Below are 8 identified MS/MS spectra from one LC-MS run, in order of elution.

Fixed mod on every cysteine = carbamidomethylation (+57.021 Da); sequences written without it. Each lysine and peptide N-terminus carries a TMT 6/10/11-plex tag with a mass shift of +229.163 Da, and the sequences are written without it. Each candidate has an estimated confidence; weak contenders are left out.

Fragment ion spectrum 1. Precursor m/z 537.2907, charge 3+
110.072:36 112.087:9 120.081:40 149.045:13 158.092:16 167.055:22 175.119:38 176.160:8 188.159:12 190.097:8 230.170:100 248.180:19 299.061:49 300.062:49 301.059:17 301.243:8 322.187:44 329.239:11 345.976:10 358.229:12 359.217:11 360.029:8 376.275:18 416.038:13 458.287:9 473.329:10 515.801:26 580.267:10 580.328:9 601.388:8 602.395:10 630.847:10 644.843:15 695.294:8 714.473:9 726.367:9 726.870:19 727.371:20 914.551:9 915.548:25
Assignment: VNKDDEEFR - high
Mods: only the fixed ones
Elemental formula: C64[13C]8H114N16[15N]2O23
Theoretical neutral mass: 1608.8513 Da
Mass error: -0.7 ppm
Precursor neutral mass: 1608.850 Da
Order taken from the database: N2-D4
Peak assignments: 230.17: intact tag, 322.19: y2, 120.08: imm(F), 175.12: y1, 515.80: b5(2+), 158.09: y1-NH3, 644.84: b7(2+), 329.24: b1, 580.27: y4, 112.09: imm(R-NH3), 580.33: b6(2+), 458.29: b4(2+), 301.24: a1, 695.29: y5

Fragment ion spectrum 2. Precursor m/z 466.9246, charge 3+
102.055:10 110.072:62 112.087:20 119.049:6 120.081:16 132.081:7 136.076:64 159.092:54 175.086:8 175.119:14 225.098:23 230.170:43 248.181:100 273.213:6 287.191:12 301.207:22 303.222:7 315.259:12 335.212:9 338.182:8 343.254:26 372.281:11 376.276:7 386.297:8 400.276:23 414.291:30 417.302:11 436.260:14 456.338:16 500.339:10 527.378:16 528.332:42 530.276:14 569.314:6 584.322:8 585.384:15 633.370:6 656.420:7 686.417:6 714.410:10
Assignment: AILYNYQER - fairly high
Mods: only the fixed ones
Elemental formula: C61[13C]4H100N15[15N]O18
Theoretical neutral mass: 1397.7506 Da
Mass error: +1.0 ppm
Precursor neutral mass: 1397.752 Da
Order taken from the database: Y4-E8
Peak assignments: 136.08: imm(Y), 230.17: intact tag, 414.29: b2, 301.21: b1, 112.09: imm(R-NH3), 527.38: b3, 175.12: y1, 102.06: imm(E), 386.30: a2, 273.21: a1

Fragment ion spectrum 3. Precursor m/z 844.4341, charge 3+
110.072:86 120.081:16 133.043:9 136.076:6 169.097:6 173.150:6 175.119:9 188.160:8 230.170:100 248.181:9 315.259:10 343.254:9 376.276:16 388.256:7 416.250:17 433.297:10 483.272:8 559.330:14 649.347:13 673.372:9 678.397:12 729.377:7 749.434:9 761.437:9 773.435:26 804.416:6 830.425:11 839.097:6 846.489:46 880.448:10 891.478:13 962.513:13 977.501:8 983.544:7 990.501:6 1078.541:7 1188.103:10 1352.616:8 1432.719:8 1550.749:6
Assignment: YAANIEAHGGTNINDAMLTAVR - fairly high
Mods: only the fixed ones
Elemental formula: C105[13C]4H176N31[15N]O35S
Theoretical neutral mass: 2530.2801 Da
Mass error: +0.1 ppm
Precursor neutral mass: 2530.280 Da
Order taken from the database: Y1-N4, I5-E6, G9-I13, N14-D15, A16-V21
Peak assignments: 230.17: intact tag, 110.07: imm(H), 649.35: b4, 962.51: b7, 891.48: b6, 673.37: y6-NH3, 175.12: y1, 761.44: y7, 1432.72: y14, 136.08: imm(Y), 990.50: y9
Looks chimeric with: WPSETFTCNVVHPASNTK [z=3] - 376.28: y1, 678.40: y4, 729.38: b4, 749.43: y5, 830.43: b5, 846.49: y6, 983.54: y7, 1078.54: b7, 1352.62: b9, 1550.75: b11

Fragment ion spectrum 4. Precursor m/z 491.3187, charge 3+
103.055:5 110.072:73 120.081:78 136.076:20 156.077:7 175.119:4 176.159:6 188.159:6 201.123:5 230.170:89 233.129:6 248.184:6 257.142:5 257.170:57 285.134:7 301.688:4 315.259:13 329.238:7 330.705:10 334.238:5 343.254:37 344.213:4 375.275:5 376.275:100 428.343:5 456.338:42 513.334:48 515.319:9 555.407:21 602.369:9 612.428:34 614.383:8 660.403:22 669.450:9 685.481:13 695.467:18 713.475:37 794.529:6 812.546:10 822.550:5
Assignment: LLVGTVFHK - high
Mods: only the fixed ones
Elemental formula: C65[13C]8H120N14[15N]2O15
Theoretical neutral mass: 1470.9328 Da
Mass error: +1.0 ppm
Precursor neutral mass: 1470.934 Da
Order taken from the database: none
Peak assignments: 376.28: y1, 230.17: intact tag, 120.08: imm(F), 110.07: imm(H), 257.17: y2(2+), 513.33: y2, 456.34: b2, 713.48: b5, 343.25: b1, 612.43: b4, 660.40: y3, 555.41: b3, 695.47: b5-H2O, 315.26: a1, 685.48: a5, 330.71: y3(2+), 812.55: b6, 285.13: int. FH, 794.53: b6-H2O, 201.12: int. TV, 428.34: a2, 257.14: int. FH-CO

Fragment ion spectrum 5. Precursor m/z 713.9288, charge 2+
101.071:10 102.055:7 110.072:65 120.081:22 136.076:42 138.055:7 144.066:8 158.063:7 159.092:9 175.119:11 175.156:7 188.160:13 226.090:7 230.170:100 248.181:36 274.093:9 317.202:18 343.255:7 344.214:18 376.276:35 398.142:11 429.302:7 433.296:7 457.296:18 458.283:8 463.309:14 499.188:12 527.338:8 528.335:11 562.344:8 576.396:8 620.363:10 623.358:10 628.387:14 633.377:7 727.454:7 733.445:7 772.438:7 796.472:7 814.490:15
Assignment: NLYLNFGK - high
Mods: only the fixed ones
Elemental formula: C62[13C]8H109N13[15N]2O16
Theoretical neutral mass: 1425.8386 Da
Mass error: +3.1 ppm
Precursor neutral mass: 1425.843 Da
Order taken from the database: N5-F6
Peak assignments: 230.17: intact tag, 136.08: imm(Y), 376.28: y1, 120.08: imm(F), 344.21: b1, 457.30: b2, 620.36: b3, 733.45: b4, 429.30: a2, 433.30: y2

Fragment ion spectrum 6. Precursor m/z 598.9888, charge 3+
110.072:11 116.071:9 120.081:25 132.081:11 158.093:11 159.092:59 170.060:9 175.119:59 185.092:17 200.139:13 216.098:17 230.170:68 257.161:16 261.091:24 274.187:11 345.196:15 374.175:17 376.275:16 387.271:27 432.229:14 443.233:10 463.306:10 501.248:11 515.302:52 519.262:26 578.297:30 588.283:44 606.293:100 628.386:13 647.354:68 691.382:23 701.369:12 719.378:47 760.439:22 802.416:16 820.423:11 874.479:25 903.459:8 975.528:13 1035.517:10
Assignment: DSSSLTTNIMELVR - high
Mods: only the fixed ones
Elemental formula: C72[13C]4H132N19[15N]O27S
Theoretical neutral mass: 1793.9396 Da
Mass error: +2.8 ppm
Precursor neutral mass: 1793.945 Da
Order taken from the database: M10-E11
Peak assignments: 606.29: b4, 230.17: intact tag, 647.35: y5, 175.12: y1, 719.38: b5, 588.28: b4-H2O, 578.30: a4, 387.27: y3, 519.26: b3, 874.48: y7, 261.09: int. ME, 691.38: a5, 760.44: y6, 216.10: int. TN, 374.18: int. IME, 257.16: y2-NH3, 802.42: b6-H2O, 345.20: b1, 432.23: b2, 975.53: y8, 701.37: b5-H2O, 501.25: b3-H2O, 274.19: y2, 158.09: y1-NH3, 820.42: b6, 1035.52: b8, 903.46: b7-H2O

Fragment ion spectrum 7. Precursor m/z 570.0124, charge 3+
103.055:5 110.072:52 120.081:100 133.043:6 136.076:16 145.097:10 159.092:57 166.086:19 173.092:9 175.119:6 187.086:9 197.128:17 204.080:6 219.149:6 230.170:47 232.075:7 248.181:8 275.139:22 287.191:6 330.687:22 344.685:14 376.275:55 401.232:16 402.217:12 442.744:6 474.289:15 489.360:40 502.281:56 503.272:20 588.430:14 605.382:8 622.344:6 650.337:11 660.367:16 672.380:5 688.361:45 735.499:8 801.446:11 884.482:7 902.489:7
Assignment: GNTWLTAFVLK - high
Mods: only the fixed ones
Elemental formula: C76[13C]8H132N16[15N]2O19
Theoretical neutral mass: 1707.0125 Da
Mass error: +1.7 ppm
Precursor neutral mass: 1707.015 Da
Order taken from the database: none
Peak assignments: 120.08: imm(F), 159.09: imm(W), 502.28: b3, 376.28: y1, 230.17: intact tag, 688.36: b4, 489.36: y2, 401.23: b2, 660.37: a4, 474.29: a3, 588.43: y3, 801.45: b5, 145.10: int. TA-CO, 173.09: int. TA, 735.50: y4, 884.48: b6-H2O, 902.49: b6, 287.19: b1

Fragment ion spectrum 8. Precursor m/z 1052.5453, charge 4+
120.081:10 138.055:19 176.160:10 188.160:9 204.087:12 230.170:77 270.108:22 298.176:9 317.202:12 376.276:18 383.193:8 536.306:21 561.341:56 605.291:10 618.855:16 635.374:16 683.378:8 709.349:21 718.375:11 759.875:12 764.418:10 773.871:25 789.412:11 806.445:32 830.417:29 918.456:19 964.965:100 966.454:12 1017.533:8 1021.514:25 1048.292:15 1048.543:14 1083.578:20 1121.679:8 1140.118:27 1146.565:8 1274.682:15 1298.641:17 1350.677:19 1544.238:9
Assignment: SQCLAEVERDELPGDLPSLAADFVEDKEVCK - high
Mods: only the fixed ones
Elemental formula: C173[13C]12H299N42[15N]3O61S2
Theoretical neutral mass: 4206.1433 Da
Mass error: +2.1 ppm
Precursor neutral mass: 4206.152 Da
Order taken from the database: Q2-C3, R9-D10, P13-D15, P17-D22, F23-V24
Peak assignments: 964.97: b15(2+), 230.17: intact tag, 561.34: y5(2+), 806.45: y9(2+), 830.42: b12(2+), 1140.12: y16(2+), 773.87: b11(2+), 1021.51: b16(2+), 270.11: int. PGD, 536.31: y2, 709.35: b10(2+), 1083.58: y15(2+), 918.46: b6, 376.28: y1, 1298.64: b22(2+), 635.37: y3, 618.86: y6(2+), 1048.29: precursor-NH3(4+), 1274.68: y19(2+), 1048.54: precursor-NH3(4+) isotope, 317.20: b1, 789.41: b5, 718.38: b4, 120.08: imm(F), 764.42: y4, 605.29: b3, 298.18: int. LPS, 1146.57: b8, 383.19: int. LPGD, 1017.53: b7, 1121.68: y5, 683.38: y7(2+)

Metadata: The sample was prepared from Canis lupus familiaris. Sample details: material: blood plasma. The proteins underwent trypsin digestion. The data come from Q Exactive Plus.